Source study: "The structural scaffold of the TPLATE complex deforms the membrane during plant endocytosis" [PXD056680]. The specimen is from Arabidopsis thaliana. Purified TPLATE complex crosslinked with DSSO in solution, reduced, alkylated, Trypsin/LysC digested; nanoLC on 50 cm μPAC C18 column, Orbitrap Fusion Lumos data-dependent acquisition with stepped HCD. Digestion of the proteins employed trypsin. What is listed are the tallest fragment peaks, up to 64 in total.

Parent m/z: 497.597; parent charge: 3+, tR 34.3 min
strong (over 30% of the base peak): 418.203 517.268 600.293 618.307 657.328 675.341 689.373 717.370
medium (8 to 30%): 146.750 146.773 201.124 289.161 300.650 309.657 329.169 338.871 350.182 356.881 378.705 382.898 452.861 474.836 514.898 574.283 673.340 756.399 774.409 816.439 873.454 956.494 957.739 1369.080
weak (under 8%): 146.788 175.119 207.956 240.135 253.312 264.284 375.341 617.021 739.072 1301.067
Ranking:
1. (carb)-RMSVTVVGTVEGGR | 0.70
Measured neutral mass: 1489.769 Da
Ions assigned:
* 175.119 = y1
* 201.124 = int VT
* 289.161 = y3
* 300.650 = b5-18^2
* 309.657 = b5^2
* 329.169 = y7-18^2
* 350.182 = b6-18^2
* 378.705 = y8-18^2
* 418.203 = y4
* 517.268 = y5
* 600.293 = b5-18
* 618.307 = b5
* 657.328 = y7-18
* 675.341 = y7
* 689.373 = a6
* 717.370 = b6
* 756.399 = y8-18
* 774.409 = y8
* 816.439 = b7
* 873.454 = b8
* 956.494 = b9-18